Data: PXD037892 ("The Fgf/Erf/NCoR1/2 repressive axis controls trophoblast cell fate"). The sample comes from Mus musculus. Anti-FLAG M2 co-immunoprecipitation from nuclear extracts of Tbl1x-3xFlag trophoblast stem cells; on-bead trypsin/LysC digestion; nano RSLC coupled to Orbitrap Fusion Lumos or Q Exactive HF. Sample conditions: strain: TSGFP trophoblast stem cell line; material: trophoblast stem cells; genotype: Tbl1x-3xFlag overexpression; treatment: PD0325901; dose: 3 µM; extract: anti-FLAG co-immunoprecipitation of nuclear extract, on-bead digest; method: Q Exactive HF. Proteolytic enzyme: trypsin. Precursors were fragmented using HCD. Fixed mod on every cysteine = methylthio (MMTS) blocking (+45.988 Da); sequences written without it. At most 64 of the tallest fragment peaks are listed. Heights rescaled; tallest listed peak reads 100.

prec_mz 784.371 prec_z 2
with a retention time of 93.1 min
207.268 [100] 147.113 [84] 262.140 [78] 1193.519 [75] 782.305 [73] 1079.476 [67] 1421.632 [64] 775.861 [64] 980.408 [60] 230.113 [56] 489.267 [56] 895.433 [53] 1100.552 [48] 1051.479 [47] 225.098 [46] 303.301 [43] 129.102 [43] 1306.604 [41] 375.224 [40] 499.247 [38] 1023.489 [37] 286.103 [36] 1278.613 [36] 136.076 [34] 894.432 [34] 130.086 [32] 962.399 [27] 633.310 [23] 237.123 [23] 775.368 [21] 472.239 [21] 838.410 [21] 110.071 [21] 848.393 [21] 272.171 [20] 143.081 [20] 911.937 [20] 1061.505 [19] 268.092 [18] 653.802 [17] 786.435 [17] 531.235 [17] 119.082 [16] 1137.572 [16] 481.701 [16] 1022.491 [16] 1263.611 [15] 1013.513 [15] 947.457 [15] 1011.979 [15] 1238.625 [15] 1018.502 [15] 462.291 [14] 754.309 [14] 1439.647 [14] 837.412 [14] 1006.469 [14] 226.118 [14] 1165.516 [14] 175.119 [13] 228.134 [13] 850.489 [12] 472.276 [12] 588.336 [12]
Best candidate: RNQSFCPTVNLDK
Confidence: confident, 99%
Modified residues: only the fixed ones
Elemental formula: C65H106N20O21S2
Intensity explained: 52%
Backbone bonds with an ion: 7 of 12
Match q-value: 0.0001
Protein match: Large ribosomal subunit protein uL15 (Rpl27a, P14115)
Location: 65-77
Taxon: Mus musculus
Observed mass: 1566.727 Da
Residues the ladder does not order: R1-F5, P7-T8
Matched peaks: y1-H2O at 129.10 | y1-NH3 at 130.09 | y1 at 147.11 | int(NL) at 228.13 | y2 at 262.14 | y3 at 375.22 | y4-NH3 at 472.24 | b8-H2O 2+ at 481.70 | y4 at 489.27 | b9-H2O 2+ at 531.24 | y5 at 588.34 | b5 at 633.31 | b11 2+ at 653.80 | a6 at 754.31 | prec-H2O 2+ at 775.37 | prec-NH3 2+ at 775.86 | b6 at 782.31 | y7 at 786.44 | b8-H2O at 962.40 | b8 at 980.41 | a9 at 1051.48 | b9 at 1079.48 | b10 at 1193.52 | a11 at 1278.61 | b11 at 1306.60 | b12 at 1421.63